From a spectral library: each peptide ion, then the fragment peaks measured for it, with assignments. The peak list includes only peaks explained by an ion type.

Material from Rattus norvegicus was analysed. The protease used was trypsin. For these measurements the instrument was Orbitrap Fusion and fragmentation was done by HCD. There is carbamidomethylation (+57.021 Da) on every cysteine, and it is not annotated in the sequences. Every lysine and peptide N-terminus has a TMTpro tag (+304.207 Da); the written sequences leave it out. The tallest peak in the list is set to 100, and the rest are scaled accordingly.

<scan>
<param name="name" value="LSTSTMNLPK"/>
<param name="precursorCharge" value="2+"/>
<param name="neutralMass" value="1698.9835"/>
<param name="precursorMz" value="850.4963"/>
<MZ>548.372 1039.540 418.298 305.214 1152.623 451.319 390.303 794.457 505.330 925.497 661.456 606.377 693.409 776.446 1124.629 775.500 906.538 1011.544 675.399 907.485 766.462 841.985</MZ>
<h>100 37 32 27 22 18 14 12 10 10 10 9 9 7 6 6 5 5 4 4 3 3</h>
<ion>"y2" "b7" "b1" "cleaved tag" "b8" "y1" "a1" "b5" "b2" "b6" "y3" "b3" "b4" "b5-H2O" "a8" "y4" "y5" "a7" "b4-H2O" "b6-H2O" "a5" "precursor-NH3^2"</ion>
</scan>
Conf.: very strong

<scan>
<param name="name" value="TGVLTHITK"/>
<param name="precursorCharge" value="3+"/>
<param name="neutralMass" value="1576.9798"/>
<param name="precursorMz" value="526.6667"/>
<MZ>552.367 562.352 776.483 675.435 451.320 665.451 758.472 463.283 305.214 534.356 223.155 457.274 251.150 239.114 406.262 443.277 448.269 748.489 211.119 647.440 802.510 401.758 352.198</MZ>
<h>100 77 59 55 40 39 33 24 22 20 17 15 12 12 9 9 8 8 8 8 8 7 6</h>
<ion>"y2" "b3" "b5" "b4" "y1" "y3" "b5-H2O" "b2" "cleaved tag" "a3" "HI-CO internal" "b6^2" "HI internal" "TH internal" "b1" "y5-H2O^2" "b6-H2O^2" "a5" "TH-CO internal" "y3-H2O" "y4" "y4^2" "LTH internal"</ion>
</scan>
Conf.: very strong

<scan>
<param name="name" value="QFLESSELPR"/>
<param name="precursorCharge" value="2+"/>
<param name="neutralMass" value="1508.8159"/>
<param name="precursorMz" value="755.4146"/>
<MZ>255.145 385.256 272.171 433.273 688.362 175.119 580.341 1077.556 822.467 693.425 1125.574 305.214 405.278 930.489 817.404 368.229 158.092 909.499 601.330 552.346 514.298</MZ>
<h>100 88 74 73 71 51 47 38 31 30 29 25 24 19 16 15 15 11 11 10 10</h>
<ion>"y2-NH3" "y3" "y2" "b1" "y6" "y1" "b2" "y9" "b4" "b3" "b7" "cleaved tag" "a1" "y8" "y7" "y3-NH3" "y1-NH3" "b5" "y5" "a2" "y4"</ion>
</scan>
Conf.: very strong

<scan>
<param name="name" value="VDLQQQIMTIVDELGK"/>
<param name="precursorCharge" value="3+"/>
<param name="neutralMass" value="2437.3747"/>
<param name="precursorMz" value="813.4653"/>
<MZ>508.341 760.451 632.393 519.309 1016.567 451.319 888.509 865.493 257.124 621.424 964.561 1129.650 750.467 404.282 305.214 732.456 1343.728 242.150</MZ>
<h>100 72 43 39 38 34 33 27 27 26 22 15 12 11 8 7 7 5</h>
<ion>"y2" "b4" "b3" "b2" "b6" "y1" "b5" "y5" "QQ internal" "y3" "y6" "b7" "y4" "b1" "cleaved tag" "y4-H2O" "b9-H2O" "LQ internal"</ion>
</scan>
Conf.: very strong